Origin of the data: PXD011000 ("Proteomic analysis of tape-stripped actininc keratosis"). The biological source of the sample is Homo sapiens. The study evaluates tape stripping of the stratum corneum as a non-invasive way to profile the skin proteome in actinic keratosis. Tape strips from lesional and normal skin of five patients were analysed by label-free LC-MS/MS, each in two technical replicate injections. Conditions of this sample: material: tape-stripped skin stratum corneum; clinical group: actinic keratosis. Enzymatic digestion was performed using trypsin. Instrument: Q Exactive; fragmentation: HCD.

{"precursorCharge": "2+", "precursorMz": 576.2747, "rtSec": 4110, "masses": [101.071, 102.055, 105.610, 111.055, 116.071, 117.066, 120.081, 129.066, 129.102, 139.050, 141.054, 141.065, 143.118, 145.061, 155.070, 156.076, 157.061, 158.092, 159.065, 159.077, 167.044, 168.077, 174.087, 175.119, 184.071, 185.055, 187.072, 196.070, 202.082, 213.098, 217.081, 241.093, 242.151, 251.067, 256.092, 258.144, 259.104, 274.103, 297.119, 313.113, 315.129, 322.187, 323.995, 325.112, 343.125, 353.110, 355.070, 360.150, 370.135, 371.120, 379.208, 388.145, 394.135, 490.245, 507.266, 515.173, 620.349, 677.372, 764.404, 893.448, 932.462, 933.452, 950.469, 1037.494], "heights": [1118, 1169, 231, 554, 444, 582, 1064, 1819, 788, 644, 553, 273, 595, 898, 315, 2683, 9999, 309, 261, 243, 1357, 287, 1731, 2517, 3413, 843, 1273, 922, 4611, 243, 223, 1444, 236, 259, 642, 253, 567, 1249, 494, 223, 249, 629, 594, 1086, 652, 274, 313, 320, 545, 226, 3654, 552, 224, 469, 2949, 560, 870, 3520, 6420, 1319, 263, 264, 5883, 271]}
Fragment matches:
m/z 175.119: y1 +R
m/z 322.187: y2 +F
m/z 379.208: y3 +G
m/z 507.266: y4 +Q
m/z 620.349: y5 +I
m/z 677.372: y6 +G
m/z 764.404: y7 +S
m/z 893.448: y8 +E
m/z 950.469: y9 +G
m/z 1037.494: y10 +S
m/z 202.082: b2 +[Carbamidomethyl]-GS
m/z 259.104: b3 +G
m/z 388.145: b4 +E
m/z 158.092: y1-NH3
m/z 490.245: y4-NH3
m/z 932.462: y9-H2O
m/z 184.071: b2-H2O
m/z 241.093: b3-H2O
m/z 370.135: b4-H2O
m/z 174.087: a2
m/z 360.150: a4
m/z 117.066: internal SG-CO
m/z 145.061: internal SG
m/z 159.077: internal GE-CO
m/z 187.072: internal GE
m/z 217.081: internal ES
m/z 242.151: internal IQ
m/z 256.092: internal SGE-H2O
m/z 258.144: internal SGI
m/z 274.103: internal SGE
m/z 101.071: immonium Q
m/z 102.055: immonium E
m/z 120.081: immonium F
Potential peptides:
1) [Carbamidomethyl]-GSGESGIQGFR, probability 0.60
Neutral mass: 1150.535 Da